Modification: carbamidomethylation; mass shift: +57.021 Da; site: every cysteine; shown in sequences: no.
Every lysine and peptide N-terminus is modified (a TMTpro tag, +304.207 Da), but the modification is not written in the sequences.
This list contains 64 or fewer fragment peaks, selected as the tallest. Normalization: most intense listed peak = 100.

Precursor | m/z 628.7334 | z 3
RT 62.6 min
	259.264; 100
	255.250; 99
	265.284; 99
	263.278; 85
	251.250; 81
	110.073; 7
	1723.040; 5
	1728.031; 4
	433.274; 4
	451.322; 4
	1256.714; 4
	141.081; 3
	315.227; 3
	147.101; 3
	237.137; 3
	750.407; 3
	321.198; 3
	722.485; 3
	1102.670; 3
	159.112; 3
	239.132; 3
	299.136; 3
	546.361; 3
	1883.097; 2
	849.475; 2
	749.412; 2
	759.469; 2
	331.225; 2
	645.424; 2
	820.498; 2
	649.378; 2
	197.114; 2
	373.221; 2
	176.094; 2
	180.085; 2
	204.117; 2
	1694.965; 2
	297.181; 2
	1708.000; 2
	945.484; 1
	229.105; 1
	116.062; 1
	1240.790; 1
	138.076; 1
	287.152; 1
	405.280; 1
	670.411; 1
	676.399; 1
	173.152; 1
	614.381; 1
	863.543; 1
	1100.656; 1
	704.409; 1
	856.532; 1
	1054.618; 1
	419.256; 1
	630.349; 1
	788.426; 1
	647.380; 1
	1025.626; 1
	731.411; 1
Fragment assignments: 451.322 y1 +K; 433.274 b1 +Q; 546.361 b2 +L; 645.424 b3 +V; 759.469 b4 +N; 405.280 a1
Best hit: QLVNQNKK
Confidence: 90%
Runners-up: nothing close
Mods: only the fixed ones
Chemical formula: C65[13C]21H149N17[15N]6O22
Monoisotopic mass: 1883.1774 Da
Mass error: +0.5 ppm
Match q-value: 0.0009

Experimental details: The biological material was derived from Cricetulus griseus. Recorded for this sample: run type: fraction series; strain: CHO-K1 GS; material: cells; extract: tryptic peptides, high pH reversed-phase fraction; fraction: fraction 4. Digested with trypsin. Acquisition instrument: timsTOF Pro.